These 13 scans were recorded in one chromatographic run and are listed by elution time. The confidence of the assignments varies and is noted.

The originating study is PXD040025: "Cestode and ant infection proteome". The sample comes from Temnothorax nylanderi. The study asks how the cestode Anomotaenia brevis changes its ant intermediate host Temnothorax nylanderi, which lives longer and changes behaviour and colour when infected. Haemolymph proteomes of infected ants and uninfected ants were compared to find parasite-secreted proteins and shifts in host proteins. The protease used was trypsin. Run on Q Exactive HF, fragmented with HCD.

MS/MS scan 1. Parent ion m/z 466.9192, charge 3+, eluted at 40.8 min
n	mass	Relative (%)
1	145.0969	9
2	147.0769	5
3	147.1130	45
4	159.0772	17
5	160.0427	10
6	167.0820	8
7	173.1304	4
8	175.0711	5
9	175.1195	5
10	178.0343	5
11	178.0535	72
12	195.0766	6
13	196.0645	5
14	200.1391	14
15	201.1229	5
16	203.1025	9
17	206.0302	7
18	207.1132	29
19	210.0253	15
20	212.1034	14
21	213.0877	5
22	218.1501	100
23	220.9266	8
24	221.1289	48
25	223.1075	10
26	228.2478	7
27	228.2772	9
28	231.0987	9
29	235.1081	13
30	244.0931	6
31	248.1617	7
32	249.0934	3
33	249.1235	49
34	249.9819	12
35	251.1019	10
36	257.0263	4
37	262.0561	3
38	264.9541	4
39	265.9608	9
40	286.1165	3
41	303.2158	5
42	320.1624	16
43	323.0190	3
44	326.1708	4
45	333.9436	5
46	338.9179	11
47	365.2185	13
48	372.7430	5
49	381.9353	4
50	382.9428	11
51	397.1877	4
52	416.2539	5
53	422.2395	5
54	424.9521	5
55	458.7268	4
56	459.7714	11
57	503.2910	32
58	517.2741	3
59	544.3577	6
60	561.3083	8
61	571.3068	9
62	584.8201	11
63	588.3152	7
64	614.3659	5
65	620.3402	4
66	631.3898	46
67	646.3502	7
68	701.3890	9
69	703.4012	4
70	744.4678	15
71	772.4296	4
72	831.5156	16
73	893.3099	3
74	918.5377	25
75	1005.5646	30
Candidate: GTAYSSSISQLRK at M+1 (confidence 99%)
Elemental formula: C59H100N18O21; Explained intensity: 32%; Measured neutral mass: 1397.736 Da (M+1 peak)
Assignments:
m/z 147.1130: y(1)
m/z 159.0772: b(2)
m/z 200.1391: y(3)-NH3(2+)
m/z 212.1034: b(3)-H2O
m/z 303.2158: y(2)
m/z 372.7430: y(6)(2+)
m/z 416.2539: y(7)(2+)
m/z 459.7714: y(8)(2+)
m/z 503.2910: y(9)(2+)
m/z 544.3577: y(4)
m/z 584.8201: y(10)(2+)
m/z 614.3659: y(5)-NH3
m/z 620.3402: y(11)(2+)
m/z 631.3898: y(5)
m/z 744.4678: y(6)
m/z 831.5156: y(7)
m/z 918.5377: y(8)
m/z 1005.5646: y(9)

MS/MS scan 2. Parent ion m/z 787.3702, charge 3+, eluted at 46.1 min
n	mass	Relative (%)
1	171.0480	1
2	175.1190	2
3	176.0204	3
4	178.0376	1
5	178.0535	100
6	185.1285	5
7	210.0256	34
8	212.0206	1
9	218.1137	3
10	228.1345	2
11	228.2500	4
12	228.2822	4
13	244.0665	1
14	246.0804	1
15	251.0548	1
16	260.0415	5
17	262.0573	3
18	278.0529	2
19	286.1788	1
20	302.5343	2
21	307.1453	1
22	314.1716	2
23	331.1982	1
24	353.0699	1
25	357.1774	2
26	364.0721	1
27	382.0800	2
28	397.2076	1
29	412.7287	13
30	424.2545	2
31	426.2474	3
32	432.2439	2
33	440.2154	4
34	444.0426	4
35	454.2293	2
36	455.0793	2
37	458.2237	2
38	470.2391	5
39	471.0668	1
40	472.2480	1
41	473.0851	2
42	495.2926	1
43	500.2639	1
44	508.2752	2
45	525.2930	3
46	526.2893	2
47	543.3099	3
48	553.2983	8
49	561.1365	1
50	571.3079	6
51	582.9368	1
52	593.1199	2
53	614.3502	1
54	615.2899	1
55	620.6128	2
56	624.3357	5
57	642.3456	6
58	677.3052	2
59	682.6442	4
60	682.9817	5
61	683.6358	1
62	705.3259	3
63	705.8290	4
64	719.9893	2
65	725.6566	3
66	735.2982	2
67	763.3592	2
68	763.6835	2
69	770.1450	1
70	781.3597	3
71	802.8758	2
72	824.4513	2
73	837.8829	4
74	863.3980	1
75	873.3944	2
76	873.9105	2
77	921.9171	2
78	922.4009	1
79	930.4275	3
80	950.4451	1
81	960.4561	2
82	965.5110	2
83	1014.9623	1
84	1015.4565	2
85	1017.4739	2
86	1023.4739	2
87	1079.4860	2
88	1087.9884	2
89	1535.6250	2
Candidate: ALEWNAAHPEEDDGGQRPPGRG at M+1 (confidence 70%)
Measured neutral mass: 2359.089 Da (M+1 peak)
Assignments:
m/z 185.1285: b(2)
m/z 286.1788: a(3)
m/z 314.1716: b(3)
m/z 412.7287: y(8)(2+)
m/z 682.6442: y(19)(3+)
m/z 682.9817: y(19)(3+) 13C
m/z 725.6566: y(20)(3+)
m/z 763.3592: y(21)(3+)
m/z 781.3597: precursor-NH3(3+)
m/z 824.4513: y(8)
m/z 837.8829: y(16)(2+)
m/z 873.3944: y(17)(2+)
m/z 921.9171: y(18)-NH3(2+)
m/z 930.4275: y(18)(2+)
m/z 1014.9623: y(19)-NH3(2+)
m/z 1015.4565: y(19)-NH3(2+) 13C
m/z 1023.4739: y(19)(2+)
m/z 1079.4860: y(20)-NH3(2+)
m/z 1087.9884: y(20)(2+)
m/z 1535.6250: b(14)

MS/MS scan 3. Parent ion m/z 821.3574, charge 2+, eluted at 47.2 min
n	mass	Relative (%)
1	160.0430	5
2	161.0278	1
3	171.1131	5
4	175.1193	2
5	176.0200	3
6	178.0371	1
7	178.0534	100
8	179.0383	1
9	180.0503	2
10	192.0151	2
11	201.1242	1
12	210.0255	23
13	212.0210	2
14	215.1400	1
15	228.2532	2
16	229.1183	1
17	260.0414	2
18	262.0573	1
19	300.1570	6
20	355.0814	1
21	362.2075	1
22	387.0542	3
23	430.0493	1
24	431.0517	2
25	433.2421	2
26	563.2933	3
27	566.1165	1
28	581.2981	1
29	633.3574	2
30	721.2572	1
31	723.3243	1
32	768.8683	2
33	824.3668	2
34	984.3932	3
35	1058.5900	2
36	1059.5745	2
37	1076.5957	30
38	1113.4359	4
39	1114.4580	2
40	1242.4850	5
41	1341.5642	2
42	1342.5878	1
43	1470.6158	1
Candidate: AVEVEEC[Carbamidomethyl]TC[Carbamidomethyl]PAGYR at M+1 (confidence 90%)
Elemental formula: C67H105N19O25S2; Explained intensity: 14%; Measured neutral mass: 1640.700 Da (M+1 peak)
Assignments:
m/z 171.1131: b(2)
m/z 175.1193: y(1)
m/z 300.1570: b(3)
m/z 563.2933: y(5)
m/z 723.3243: y(6)
m/z 824.3668: y(7)
m/z 984.3932: y(8)
m/z 1113.4359: y(9)
m/z 1242.4850: y(10)
m/z 1341.5642: y(11)
m/z 1470.6158: y(12)

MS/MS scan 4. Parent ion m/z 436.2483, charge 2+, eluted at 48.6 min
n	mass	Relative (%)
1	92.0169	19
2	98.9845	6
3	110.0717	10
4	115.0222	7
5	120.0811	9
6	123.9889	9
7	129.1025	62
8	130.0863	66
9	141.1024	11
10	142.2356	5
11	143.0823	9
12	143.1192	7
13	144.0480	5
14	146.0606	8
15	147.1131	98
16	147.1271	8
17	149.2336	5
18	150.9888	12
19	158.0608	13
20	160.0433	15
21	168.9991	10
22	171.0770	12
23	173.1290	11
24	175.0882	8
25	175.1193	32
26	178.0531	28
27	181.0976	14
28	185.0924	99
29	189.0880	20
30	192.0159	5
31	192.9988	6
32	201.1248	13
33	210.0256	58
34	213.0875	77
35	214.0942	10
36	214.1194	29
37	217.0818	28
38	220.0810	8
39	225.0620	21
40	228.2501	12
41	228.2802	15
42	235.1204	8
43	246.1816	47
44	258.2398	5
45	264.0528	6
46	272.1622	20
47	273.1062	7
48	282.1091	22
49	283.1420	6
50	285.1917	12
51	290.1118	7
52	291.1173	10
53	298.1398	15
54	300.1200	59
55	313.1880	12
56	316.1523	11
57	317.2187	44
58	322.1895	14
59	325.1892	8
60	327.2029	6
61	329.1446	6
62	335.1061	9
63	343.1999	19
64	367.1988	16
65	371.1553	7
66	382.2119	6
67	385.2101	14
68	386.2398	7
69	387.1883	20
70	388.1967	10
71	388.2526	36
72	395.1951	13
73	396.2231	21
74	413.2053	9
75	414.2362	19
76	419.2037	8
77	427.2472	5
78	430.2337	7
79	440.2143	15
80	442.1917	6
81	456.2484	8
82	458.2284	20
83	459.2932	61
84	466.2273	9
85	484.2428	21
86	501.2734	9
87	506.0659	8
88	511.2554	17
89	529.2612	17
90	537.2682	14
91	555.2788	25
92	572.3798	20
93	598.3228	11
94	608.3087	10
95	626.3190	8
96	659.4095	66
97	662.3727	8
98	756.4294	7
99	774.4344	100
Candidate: PDSIAAAVK (confidence 99%)
Elemental formula: C38H66N10O13; Explained intensity: 61%; Measured neutral mass: 870.482 Da; Specificity: one end was not made by the enzyme
Assignments:
m/z 129.1025: y(1)-H2O
m/z 130.0863: y(1)-NH3
m/z 143.0823: int(AA)
m/z 147.1131: y(1)
m/z 173.1290: int(SI-CO)
m/z 185.0924: a(2)
m/z 201.1248: int(SI)
m/z 213.0875: b(2)
m/z 214.1194: int(AAA)
m/z 246.1816: y(2)
m/z 272.1622: int(SIA)
m/z 282.1091: b(3)-H2O
m/z 298.1398: int(DSI-H2O)
m/z 300.1200: b(3)
m/z 313.1880: int(AAAV)
m/z 316.1523: int(DSI)
m/z 317.2187: y(3)
m/z 327.2029: int(IAAA)
m/z 343.1999: int(SIAA)
m/z 385.2101: a(4)
m/z 387.1883: int(DSIA)
m/z 388.2526: y(4)
m/z 395.1951: b(4)-H2O
m/z 413.2053: b(4)
m/z 427.2472: precursor-H2O(2+)
m/z 456.2484: a(5)
m/z 459.2932: y(5)
m/z 466.2273: b(5)-H2O
m/z 484.2428: b(5)
m/z 537.2682: b(6)-H2O
m/z 555.2788: b(6)
m/z 572.3798: y(6)
m/z 598.3228: a(7)
m/z 608.3087: b(7)-H2O
m/z 626.3190: b(7)
m/z 659.4095: y(7)
m/z 756.4294: y(8)-H2O
m/z 774.4344: y(8)

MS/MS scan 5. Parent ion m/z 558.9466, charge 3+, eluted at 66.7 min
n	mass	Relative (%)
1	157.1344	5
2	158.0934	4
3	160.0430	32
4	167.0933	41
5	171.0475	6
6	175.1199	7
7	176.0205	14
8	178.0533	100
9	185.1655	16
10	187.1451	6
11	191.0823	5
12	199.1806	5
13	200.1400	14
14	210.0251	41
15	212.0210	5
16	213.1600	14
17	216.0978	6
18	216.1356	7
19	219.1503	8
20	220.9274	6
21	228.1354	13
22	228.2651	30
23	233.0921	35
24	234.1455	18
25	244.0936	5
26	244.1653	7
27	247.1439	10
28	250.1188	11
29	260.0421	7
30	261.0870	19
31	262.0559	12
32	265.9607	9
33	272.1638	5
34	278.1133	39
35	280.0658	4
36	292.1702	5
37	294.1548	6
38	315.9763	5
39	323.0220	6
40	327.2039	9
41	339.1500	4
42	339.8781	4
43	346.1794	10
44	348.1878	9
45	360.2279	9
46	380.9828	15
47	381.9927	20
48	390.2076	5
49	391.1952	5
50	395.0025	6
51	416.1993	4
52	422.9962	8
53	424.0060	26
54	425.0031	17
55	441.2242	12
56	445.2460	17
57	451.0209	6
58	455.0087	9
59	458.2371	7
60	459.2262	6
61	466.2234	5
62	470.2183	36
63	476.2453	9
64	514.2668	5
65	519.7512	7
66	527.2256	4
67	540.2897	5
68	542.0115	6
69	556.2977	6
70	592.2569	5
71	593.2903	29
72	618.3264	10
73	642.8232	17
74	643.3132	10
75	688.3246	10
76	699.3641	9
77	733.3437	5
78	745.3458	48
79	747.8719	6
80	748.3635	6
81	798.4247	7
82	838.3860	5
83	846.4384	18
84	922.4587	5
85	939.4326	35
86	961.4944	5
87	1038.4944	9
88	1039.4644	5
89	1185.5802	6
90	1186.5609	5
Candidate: YNLVFVH[Carbamidomethyl]GPDQNSK (confidence 75%)
Measured neutral mass: 1673.818 Da
Assignments:
m/z 216.1356: y(2)-H2O
m/z 234.1455: y(2)
m/z 250.1188: a(2)
m/z 261.0870: b(2)-NH3
m/z 278.1133: b(2)
m/z 327.2039: int(NLV)
m/z 348.1878: y(3)
m/z 360.2279: int(LVF)
m/z 391.1952: b(3)
m/z 441.2242: int(FVH[Carbamidomethyl])
m/z 458.2371: y(4)-H2O
m/z 459.2262: y(4)-NH3
m/z 470.2183: y(8)(2+)
m/z 476.2453: y(4)
m/z 519.7512: y(9)(2+)
m/z 540.2897: int(VFVH[Carbamidomethyl])
m/z 593.2903: y(10)(2+)
m/z 642.8232: y(11)(2+)
m/z 688.3246: y(6)
m/z 699.3641: y(12)(2+)
m/z 745.3458: y(7)
m/z 747.8719: y(13)-NH3(2+)
m/z 939.4326: y(8)
m/z 1038.4944: y(9)
m/z 1185.5802: y(10)

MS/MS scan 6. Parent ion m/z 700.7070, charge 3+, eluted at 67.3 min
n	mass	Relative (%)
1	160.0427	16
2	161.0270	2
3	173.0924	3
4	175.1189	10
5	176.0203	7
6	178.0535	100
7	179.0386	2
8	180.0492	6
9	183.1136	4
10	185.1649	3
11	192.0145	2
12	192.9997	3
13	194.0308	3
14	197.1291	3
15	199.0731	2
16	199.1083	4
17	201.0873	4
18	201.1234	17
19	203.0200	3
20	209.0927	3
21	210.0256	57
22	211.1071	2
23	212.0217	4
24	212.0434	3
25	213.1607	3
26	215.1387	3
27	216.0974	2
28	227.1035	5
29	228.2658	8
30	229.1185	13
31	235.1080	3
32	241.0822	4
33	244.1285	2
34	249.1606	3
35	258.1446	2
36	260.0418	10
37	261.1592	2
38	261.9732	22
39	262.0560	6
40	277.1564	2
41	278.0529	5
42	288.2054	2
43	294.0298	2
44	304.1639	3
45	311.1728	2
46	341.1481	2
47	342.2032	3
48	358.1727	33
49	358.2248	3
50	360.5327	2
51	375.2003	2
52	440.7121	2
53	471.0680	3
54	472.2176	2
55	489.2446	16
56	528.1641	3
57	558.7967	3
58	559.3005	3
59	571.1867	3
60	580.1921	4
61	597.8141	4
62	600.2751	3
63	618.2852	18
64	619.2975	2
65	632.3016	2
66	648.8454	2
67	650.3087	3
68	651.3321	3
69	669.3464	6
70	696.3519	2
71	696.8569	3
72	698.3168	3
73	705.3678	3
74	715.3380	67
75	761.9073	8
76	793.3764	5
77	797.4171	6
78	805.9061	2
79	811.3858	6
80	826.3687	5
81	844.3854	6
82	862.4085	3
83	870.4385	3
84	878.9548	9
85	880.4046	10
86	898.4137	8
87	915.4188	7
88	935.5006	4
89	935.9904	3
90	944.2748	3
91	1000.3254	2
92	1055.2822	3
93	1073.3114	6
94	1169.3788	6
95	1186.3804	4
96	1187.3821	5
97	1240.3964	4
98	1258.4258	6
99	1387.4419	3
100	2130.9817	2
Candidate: EVIYALNTHNIRPDSIDK at M+2 (confidence 85%)
Elemental formula: C92H148N26O30; Explained intensity: 11%; Measured neutral mass: 2099.099 Da (M+2 peak)
Assignments:
m/z 201.1234: a(2)
m/z 211.1071: b(2)-H2O
m/z 229.1185: b(2)
m/z 244.1285: y(2)-H2O
m/z 342.2032: b(3)
m/z 597.8141: y(10)(2+)
m/z 696.3519: y(12)-H2O(2+)
m/z 696.8569: y(12)-NH3(2+)
m/z 705.3678: y(12)(2+)
m/z 761.9073: y(13)(2+)
m/z 797.4171: y(14)(2+)
m/z 870.4385: y(15)-NH3(2+)
m/z 878.9548: y(15)(2+)
m/z 935.5006: y(16)(2+)

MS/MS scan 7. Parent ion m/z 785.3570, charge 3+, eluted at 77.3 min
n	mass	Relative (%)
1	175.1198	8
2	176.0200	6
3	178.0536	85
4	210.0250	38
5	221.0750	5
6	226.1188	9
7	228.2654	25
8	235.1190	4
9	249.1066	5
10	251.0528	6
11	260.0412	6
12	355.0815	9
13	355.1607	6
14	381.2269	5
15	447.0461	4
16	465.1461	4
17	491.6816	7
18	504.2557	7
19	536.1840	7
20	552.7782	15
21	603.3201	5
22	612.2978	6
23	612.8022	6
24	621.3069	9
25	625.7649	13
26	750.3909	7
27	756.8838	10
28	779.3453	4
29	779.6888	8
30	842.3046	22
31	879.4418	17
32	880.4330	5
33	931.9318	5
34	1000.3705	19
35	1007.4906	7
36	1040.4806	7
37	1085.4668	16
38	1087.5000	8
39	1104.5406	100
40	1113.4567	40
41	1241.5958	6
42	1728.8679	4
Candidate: M[Oxidation]FSEAYD[Dehydrated]TGLHPQEFVNNTR (confidence 35%); alternatively M[Oxidation]FS[Dehydrated]EAYDTGLHPQEFVNNTR (confidence 30%); alternatively M[Oxidation]FSE[Dehydrated]AYDTGLHPQEFVNNTR (confidence 20%)
The peaks do not settle the modification site.
Measured neutral mass: 2353.049 Da
Assignments for the first candidate:
m/z 175.1198: y(1)
m/z 226.1188: int(PQ)
m/z 235.1190: int(HP)
m/z 355.1607: int(PQE)
m/z 504.2557: y(4)
m/z 552.7782: y(9)(2+)
m/z 603.3201: y(5)
m/z 612.2978: y(10)-H2O(2+)
m/z 612.8022: y(10)-NH3(2+)
m/z 621.3069: y(10)(2+)
m/z 625.7649: b(11)(2+)
m/z 750.3909: y(6)
m/z 756.8838: y(13)(2+)
m/z 779.3453: precursor-H2O(3+)
m/z 779.6888: precursor-NH3(3+)
m/z 842.3046: b(7)
m/z 879.4418: y(7)
m/z 1000.3705: b(9)
m/z 1007.4906: y(8)
m/z 1085.4668: a(10)
m/z 1087.5000: y(9)-NH3
m/z 1104.5406: y(9)
m/z 1113.4567: b(10)
m/z 1241.5958: y(10)

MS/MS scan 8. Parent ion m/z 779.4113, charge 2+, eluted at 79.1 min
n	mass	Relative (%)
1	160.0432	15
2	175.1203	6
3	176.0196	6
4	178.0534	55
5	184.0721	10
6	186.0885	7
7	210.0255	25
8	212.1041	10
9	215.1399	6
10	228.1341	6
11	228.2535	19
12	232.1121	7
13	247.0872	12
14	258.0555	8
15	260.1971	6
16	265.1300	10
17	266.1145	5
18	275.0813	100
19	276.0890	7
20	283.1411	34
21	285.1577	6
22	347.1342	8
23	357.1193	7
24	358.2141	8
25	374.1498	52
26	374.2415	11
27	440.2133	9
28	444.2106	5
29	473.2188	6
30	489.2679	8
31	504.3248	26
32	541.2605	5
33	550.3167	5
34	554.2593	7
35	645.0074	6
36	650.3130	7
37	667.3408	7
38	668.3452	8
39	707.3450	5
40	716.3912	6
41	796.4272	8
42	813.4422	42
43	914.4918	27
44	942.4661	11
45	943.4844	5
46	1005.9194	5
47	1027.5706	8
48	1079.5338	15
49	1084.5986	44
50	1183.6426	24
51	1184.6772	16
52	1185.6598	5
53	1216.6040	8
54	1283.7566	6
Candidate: NC[Carbamidomethyl]VVGITPNIDNIK at M+1 (confidence 99%)
Elemental formula: C66H113N19O22S; Explained intensity: 51%; Measured neutral mass: 1556.808 Da (M+1 peak)
Assignments:
m/z 212.1041: int(PN)
m/z 215.1399: int(IT)
m/z 228.1341: int(NI)
m/z 247.0872: a(2)
m/z 258.0555: b(2)-NH3
m/z 260.1971: y(2)
m/z 275.0813: b(2)
m/z 357.1193: b(3)-NH3
m/z 374.1498: b(3)
m/z 374.2415: y(3)
m/z 440.2133: int(PNID)
m/z 473.2188: b(4)
m/z 489.2679: y(4)
m/z 554.2593: int(PNIDN)
m/z 667.3408: int(PNIDNI)
m/z 668.3452: int(PNIDNI) 13C
m/z 716.3912: y(6)
m/z 796.4272: y(7)-NH3
m/z 813.4422: y(7)
m/z 914.4918: y(8)
m/z 1027.5706: y(9)
m/z 1084.5986: y(10)

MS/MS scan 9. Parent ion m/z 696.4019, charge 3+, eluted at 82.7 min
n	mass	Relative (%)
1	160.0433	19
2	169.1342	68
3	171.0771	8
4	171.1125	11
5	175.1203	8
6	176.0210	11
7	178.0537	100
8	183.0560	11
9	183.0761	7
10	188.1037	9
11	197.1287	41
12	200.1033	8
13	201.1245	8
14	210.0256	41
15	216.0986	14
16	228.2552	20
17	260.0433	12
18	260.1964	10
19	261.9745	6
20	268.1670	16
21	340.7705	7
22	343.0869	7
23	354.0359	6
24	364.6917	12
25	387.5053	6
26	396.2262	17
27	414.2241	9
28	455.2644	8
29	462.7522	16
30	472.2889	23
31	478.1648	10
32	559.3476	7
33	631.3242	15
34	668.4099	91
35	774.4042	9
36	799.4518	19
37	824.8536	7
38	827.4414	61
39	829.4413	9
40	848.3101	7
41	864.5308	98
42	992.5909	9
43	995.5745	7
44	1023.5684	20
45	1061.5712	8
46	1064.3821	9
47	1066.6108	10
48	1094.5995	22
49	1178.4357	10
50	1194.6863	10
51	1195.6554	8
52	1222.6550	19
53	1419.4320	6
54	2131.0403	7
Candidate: VDRPYPVPVAQPVPVPVTR at M+1 (confidence 99%)
Elemental formula: C97H156N26O25; Explained intensity: 60%; Measured neutral mass: 2086.184 Da (M+1 peak)
Assignments:
m/z 169.1342: int(PV-CO)
m/z 171.1125: int(VA)
m/z 175.1203: y(1)
m/z 197.1287: int(PV)
m/z 200.1033: int(AQ)
m/z 201.1245: int(VT)
m/z 268.1670: int(PVA)
m/z 364.6917: b(6)(2+)
m/z 396.2262: int(PVAQ)
m/z 414.2241: b(7)(2+)
m/z 455.2644: y(4)-NH3
m/z 462.7522: b(8)(2+)
m/z 472.2889: y(4)
m/z 631.3242: b(5)
m/z 668.4099: y(6)
m/z 799.4518: b(15)-NH3(2+)
m/z 827.4414: b(7)
m/z 864.5308: y(8)
m/z 992.5909: y(9)
m/z 995.5745: a(9)
m/z 1023.5684: b(9)
m/z 1066.6108: a(10)
m/z 1094.5995: b(10)
m/z 1222.6550: b(11)

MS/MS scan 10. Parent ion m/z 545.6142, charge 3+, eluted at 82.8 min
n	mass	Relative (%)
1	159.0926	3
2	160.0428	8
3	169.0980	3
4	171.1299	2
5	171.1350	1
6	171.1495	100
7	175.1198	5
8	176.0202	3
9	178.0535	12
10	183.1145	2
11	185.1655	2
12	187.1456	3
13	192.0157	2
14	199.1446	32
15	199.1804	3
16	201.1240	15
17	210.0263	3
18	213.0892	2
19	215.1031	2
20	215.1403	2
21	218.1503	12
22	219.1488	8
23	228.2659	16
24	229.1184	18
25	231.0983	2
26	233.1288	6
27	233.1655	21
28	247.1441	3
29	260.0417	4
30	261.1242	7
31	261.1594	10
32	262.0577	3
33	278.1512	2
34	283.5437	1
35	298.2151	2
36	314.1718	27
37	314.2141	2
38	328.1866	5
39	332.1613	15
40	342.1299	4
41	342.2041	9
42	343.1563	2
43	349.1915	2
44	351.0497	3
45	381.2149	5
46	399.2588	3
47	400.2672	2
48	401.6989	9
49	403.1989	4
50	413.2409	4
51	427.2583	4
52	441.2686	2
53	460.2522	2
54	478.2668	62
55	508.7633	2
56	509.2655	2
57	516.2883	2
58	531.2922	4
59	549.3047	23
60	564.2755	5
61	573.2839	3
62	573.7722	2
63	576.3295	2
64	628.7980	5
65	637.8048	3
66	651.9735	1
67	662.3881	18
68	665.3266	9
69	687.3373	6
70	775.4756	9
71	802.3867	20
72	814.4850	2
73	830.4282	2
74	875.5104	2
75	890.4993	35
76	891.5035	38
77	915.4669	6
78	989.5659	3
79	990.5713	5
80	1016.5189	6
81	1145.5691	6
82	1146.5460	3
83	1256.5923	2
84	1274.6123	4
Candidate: LFVEETIHDEFVR at M+1 (confidence 99%)
Elemental formula: C75H112N18O23; Explained intensity: 17%; Measured neutral mass: 1633.821 Da (M+1 peak)
Assignments:
m/z 175.1198: y(1)
m/z 233.1655: a(2)
m/z 261.1594: b(2)
m/z 401.6989: y(6)(2+)
m/z 508.7633: y(8)(2+)
m/z 509.2655: y(8)(2+) 13C
m/z 564.2755: y(9)-H2O(2+)
m/z 573.2839: y(9)(2+)
m/z 628.7980: y(10)-H2O(2+)
m/z 637.8048: y(10)(2+)
m/z 665.3266: y(5)
m/z 687.3373: y(11)(2+)
m/z 802.3867: y(6)
m/z 915.4669: y(7)
m/z 1016.5189: y(8)
m/z 1145.5691: y(9)
m/z 1256.5923: y(10)-H2O
m/z 1274.6123: y(10)

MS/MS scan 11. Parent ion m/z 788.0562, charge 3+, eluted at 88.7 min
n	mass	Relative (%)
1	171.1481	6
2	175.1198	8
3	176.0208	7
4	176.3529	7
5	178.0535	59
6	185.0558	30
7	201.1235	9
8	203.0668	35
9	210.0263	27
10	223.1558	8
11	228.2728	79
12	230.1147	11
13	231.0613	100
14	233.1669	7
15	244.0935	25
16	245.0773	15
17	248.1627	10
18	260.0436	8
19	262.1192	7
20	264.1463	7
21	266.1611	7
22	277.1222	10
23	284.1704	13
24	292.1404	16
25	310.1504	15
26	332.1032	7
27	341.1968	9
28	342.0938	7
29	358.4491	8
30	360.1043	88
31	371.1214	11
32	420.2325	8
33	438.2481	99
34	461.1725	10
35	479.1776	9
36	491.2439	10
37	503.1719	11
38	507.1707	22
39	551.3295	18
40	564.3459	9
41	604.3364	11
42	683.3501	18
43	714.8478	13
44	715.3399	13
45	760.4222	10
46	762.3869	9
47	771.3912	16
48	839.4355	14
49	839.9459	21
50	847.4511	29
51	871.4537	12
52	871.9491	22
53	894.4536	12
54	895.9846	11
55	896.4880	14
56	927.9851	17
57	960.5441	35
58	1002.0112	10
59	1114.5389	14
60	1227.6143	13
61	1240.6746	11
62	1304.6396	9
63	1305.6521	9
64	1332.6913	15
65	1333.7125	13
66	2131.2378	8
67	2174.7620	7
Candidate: DDEFLSLLHIM[Oxidation]HNNDIPGHK at M+1 (confidence 90%)
Elemental formula: C103H157N29O33S; Explained intensity: 46%; Measured neutral mass: 2361.147 Da (M+1 peak)
Assignments:
m/z 203.0668: a(2)
m/z 231.0613: b(2)
m/z 266.1611: y(2)-H2O
m/z 284.1704: y(2)
m/z 292.1404: int(PGH)
m/z 332.1032: a(3)
m/z 341.1968: y(3)
m/z 342.0938: b(3)-H2O
m/z 360.1043: b(3)
m/z 438.2481: y(4)
m/z 479.1776: a(4)
m/z 507.1707: b(4)
m/z 551.3295: y(5)
m/z 714.8478: y(12)(2+)
m/z 762.3869: y(7)-H2O
m/z 771.3912: y(13)(2+)
m/z 871.4537: y(15)(2+)
m/z 871.9491: y(15)(2+) 13C
m/z 894.4536: y(8)
m/z 895.9846: y(16)-CH4SO(2+)
m/z 896.4880: y(16)-CH4SO(2+) 13C
m/z 927.9851: y(16)(2+)
m/z 1114.5389: y(19)-H2O(2+)

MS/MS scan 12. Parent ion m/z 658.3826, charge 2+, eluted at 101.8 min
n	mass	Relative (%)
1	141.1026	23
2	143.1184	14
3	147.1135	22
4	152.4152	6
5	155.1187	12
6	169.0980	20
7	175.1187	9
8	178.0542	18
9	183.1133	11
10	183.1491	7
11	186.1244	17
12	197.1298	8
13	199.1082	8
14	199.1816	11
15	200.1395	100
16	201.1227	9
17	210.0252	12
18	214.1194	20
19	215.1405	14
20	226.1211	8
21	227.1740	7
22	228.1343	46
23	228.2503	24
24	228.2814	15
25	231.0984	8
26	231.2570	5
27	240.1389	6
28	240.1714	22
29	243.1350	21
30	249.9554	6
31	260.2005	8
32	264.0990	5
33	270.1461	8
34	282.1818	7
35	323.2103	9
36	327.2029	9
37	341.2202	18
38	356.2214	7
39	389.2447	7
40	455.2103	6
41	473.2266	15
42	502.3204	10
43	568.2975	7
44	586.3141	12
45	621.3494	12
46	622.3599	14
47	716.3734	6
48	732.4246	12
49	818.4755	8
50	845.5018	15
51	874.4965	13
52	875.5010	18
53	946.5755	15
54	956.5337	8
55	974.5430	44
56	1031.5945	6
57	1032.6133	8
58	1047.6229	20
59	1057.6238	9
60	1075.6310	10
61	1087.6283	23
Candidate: NLIELTELEIK at M+1 (confidence 99%)
Elemental formula: C59H103N13O20; Explained intensity: 39%; Measured neutral mass: 1314.751 Da (M+1 peak)
Assignments:
m/z 147.1135: y(1)
m/z 200.1395: a(2)
m/z 228.1343: b(2)
m/z 260.2005: y(2)
m/z 323.2103: b(3)-H2O
m/z 341.2202: b(3)
m/z 356.2214: int(LIE)
m/z 389.2447: y(3)
m/z 473.2266: int(ELTE)
m/z 502.3204: y(4)
m/z 732.4246: y(6)
m/z 845.5018: y(7)
m/z 956.5337: y(8)-H2O
m/z 974.5430: y(8)
m/z 1087.6283: y(9)

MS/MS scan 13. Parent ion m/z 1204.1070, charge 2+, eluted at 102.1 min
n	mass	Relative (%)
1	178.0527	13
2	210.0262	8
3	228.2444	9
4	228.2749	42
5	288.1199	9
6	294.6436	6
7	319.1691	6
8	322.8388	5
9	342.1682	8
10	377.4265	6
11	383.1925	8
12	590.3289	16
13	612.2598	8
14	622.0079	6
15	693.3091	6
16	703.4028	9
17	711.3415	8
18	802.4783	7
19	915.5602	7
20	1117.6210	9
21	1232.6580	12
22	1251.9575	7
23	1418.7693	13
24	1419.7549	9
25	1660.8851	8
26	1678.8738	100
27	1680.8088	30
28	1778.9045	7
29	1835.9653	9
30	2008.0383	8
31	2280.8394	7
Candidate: ESAIGN[Deamidated]GVPYSVDSDIVITGISGR (confidence 90%)
Elemental formula: C103H167N27O39; Explained intensity: 54%; Measured neutral mass: 2406.199 Da
Assignments:
m/z 288.1199: b(3)
m/z 319.1691: y(3)
m/z 383.1925: b(4)-H2O
m/z 590.3289: y(6)
m/z 612.2598: b(7)-H2O
m/z 703.4028: y(7)
m/z 711.3415: b(8)-H2O
m/z 802.4783: y(8)
m/z 915.5602: y(9)
m/z 1117.6210: y(11)
m/z 1232.6580: y(12)
m/z 1418.7693: y(14)
m/z 1660.8851: y(16)-H2O
m/z 1678.8738: y(16)